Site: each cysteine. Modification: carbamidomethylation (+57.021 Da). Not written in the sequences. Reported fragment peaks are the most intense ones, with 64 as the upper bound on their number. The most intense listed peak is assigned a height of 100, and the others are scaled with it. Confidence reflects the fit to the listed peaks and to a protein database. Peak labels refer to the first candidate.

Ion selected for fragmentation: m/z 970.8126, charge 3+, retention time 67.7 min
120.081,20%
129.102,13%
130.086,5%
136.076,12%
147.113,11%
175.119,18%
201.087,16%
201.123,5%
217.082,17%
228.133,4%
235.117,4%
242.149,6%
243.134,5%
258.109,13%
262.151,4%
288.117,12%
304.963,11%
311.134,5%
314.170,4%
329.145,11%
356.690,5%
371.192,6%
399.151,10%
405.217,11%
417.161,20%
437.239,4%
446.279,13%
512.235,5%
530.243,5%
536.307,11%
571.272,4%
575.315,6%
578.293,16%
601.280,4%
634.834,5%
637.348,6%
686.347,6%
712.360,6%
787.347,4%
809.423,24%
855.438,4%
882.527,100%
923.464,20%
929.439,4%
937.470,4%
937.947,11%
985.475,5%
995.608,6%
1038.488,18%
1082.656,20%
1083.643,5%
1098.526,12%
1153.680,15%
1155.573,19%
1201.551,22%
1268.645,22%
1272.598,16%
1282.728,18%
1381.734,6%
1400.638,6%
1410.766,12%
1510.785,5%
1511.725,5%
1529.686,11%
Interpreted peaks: 809.423 = y7; 1201.551 = y10; 1268.645 = b11; 923.464 = y8; 1155.573 = b10; 1038.488 = y9; 175.119 = y1; 578.293 = b10^2; 1272.598 = y11; 446.279 = y4; 136.076 = immonium Y; 329.145 = int. EQA; 1529.686 = y13; 405.217 = y7^2; 1381.734 = b12; 575.315 = y5; 1400.638 = y12; 712.360 = y6; 371.192 = int. IEQ; 985.475 = b8; 311.134 = int. EQA-H2O; 1510.785 = b13; 634.834 = b11^2; 356.690 = y6^2; 262.151 = y2; 314.170 = int. EAL; 601.280 = y10^2; 228.133 = b2; 855.438 = b15^2
Best hit: LNQSQREELGLIEQAYDNPHEALSR (confidence 99%)
Monoisotopic mass: 2909.4268 Da; Share of listed intensity explained: 42%; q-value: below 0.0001; Protein match: Pre-mRNA-processing-splicing factor 8 (Prpf8, Q99PV0); Location: 856-880; Protein's organism: Mus musculus

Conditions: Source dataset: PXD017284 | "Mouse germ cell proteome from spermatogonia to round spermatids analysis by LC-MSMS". Taxon: Mus musculus. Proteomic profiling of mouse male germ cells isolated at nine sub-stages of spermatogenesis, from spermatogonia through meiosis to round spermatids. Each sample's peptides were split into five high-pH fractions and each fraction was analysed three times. Sample details: material: male germ cells; time: round spermatids; fraction: fraction 1. Digestion of the proteins employed trypsin. Precursors were fragmented using HCD; instrument: Q Exactive HF.